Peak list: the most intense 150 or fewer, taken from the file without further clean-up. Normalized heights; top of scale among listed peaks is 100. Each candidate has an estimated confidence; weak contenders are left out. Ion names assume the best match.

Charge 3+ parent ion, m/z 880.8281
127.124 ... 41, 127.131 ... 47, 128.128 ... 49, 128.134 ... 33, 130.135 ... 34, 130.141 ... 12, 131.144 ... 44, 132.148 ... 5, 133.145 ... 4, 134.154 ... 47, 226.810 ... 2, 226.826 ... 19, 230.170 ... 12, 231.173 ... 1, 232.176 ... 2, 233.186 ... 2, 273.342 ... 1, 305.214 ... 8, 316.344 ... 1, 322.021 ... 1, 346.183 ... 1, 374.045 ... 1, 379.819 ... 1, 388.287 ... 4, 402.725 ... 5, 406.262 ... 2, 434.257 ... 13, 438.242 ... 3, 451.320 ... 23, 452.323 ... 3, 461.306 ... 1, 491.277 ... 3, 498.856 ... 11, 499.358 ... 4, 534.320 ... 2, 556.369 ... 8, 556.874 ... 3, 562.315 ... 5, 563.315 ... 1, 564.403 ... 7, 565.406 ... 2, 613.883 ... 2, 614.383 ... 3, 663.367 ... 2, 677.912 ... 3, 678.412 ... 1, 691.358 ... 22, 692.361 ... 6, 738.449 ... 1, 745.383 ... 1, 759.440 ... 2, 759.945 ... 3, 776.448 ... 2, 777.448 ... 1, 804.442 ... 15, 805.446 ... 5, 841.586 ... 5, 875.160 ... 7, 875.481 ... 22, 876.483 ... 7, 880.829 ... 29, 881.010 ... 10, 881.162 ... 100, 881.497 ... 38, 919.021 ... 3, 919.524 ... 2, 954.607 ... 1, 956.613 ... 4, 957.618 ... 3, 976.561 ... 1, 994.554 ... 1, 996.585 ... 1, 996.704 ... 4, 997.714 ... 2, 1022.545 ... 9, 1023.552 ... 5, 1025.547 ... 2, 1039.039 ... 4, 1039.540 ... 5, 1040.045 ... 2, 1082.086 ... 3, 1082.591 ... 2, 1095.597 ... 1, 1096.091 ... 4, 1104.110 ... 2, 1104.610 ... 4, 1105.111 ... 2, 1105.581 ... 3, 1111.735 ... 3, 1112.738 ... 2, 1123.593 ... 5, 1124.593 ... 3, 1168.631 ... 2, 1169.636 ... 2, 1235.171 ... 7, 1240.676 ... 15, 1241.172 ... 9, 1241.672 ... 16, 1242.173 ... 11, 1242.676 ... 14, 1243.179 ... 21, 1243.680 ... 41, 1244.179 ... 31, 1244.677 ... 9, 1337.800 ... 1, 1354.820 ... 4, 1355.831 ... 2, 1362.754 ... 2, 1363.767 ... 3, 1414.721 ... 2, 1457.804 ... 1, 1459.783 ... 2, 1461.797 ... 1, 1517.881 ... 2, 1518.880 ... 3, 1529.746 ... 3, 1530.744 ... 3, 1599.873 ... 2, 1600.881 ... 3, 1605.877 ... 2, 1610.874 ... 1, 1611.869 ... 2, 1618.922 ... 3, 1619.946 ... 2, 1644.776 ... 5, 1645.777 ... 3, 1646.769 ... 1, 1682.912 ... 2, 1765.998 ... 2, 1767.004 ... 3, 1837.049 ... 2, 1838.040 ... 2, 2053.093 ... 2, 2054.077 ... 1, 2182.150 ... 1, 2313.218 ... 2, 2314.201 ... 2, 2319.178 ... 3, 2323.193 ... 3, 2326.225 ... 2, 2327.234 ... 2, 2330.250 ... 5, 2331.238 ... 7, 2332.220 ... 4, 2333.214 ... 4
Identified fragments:
reporter ion: 127.12
reporter ion: 127.13
reporter ion: 128.13
reporter ion: 128.13
reporter ion: 130.14
reporter ion: 130.14
reporter ion: 131.14
reporter ion: 132.15
reporter ion: 133.15
reporter ion: 134.15
intact tag: 305.21
a1: 406.26
b1: 434.26
y1: 451.32
y1 13C: 452.32
b2: 491.28
y3(2+): 498.86
y3(2+) 13C: 499.36
a3: 534.32
y4(2+): 556.37
y4(2+) 13C: 556.87
b3: 562.32
b3 13C: 563.32
y2: 564.40
y2 13C: 565.41
y5(2+): 613.88
a4: 663.37
y6(2+): 677.91
y6(2+) 13C: 678.41
b4: 691.36
b4 13C: 692.36
y7(2+): 759.44
y7(2+) 13C: 759.95
a5: 776.45
a5 13C: 777.45
b5: 804.44
b5 13C: 805.45
prec-NH3(3+): 875.16
b6: 875.48
b6 13C: 876.48
prec(3+): 880.83
y10(2+): 919.02
y10(2+) 13C: 919.52
a7: 994.55
y3: 996.70
y3 13C: 997.71
b7: 1022.55
b7 13C: 1023.55
b13(2+): 1039.04
b13(2+) 13C: 1039.54
b13(2+) 13C2: 1040.05
a8: 1095.60
y14(2+): 1104.11
y14(2+) 13C: 1104.61
y14(2+) 13C2: 1105.11
b8-H2O: 1105.58
y4: 1111.74
y4 13C: 1112.74
b8: 1123.59
b8 13C: 1124.59
y6-NH3: 1337.80
y6: 1354.82
y6 13C: 1355.83
b10: 1414.72
y7: 1517.88
y7 13C: 1518.88
b11: 1529.75
b11 13C: 1530.74
y8: 1618.92
b12: 1644.78
b12 13C: 1645.78
b12 13C2: 1646.77
y9: 1766.00
y9 13C: 1767.00
y10: 1837.05
y10 13C: 1838.04
Top hit: [+304.2071]-EGAELAFTYQN[+0.9840]DK[+304.2071]LK[+304.2071], near certain
Mods: a TMTpro tag on the N-terminus, deamidation on N11, a TMTpro tag on K13 and a TMTpro tag on K15; Chemical formula: C101[13C]21H193N21[15N]6O36; Mass error: -0.1 ppm; Bonds covered: 14 of 14; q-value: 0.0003; Neutral mass: 2639.462 Da; Residues whose order the peaks leave open: none

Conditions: Digestion protease: trypsin. Note that the instrument was Orbitrap Fusion Lumos.